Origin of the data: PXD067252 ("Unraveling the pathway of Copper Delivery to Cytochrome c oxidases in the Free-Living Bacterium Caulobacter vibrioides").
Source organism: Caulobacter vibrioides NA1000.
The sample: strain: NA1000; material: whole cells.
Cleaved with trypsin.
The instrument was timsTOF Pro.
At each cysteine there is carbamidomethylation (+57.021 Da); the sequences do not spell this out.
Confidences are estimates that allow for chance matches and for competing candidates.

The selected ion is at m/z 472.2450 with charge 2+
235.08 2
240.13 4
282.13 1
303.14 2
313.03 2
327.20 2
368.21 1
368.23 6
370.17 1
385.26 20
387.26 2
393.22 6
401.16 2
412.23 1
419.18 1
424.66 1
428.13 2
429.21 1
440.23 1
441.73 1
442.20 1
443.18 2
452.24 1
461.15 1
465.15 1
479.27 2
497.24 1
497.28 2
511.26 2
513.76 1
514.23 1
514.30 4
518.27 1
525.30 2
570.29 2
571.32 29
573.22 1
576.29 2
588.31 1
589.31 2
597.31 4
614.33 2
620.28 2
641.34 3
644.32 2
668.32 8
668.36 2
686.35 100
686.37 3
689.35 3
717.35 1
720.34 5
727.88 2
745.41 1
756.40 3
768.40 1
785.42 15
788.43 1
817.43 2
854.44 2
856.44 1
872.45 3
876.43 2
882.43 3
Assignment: ASVN[Deamidated]GEPLR
Chance of being right: 99%
Other possibilities: none
Formula: C39H66N12O15
Calculated monoisotopic mass: 942.4771 Da
Precursor mass error: -1.7 ppm
Intensity explained: 65%
Organism: Caulobacter vibrioides
Order not shown by the fragments: P7-R9
Annotated peaks: 686.35 (y6) | 571.32 (y5) | 385.26 (y3) | 785.42 (y7) | 368.23 (y3-NH3) | 393.22 (y7^2) | 240.13 (b3-H2O) | 514.30 (y4) | 872.45 (y8) | 497.28 (y4-NH3) | 854.44 (y8-H2O)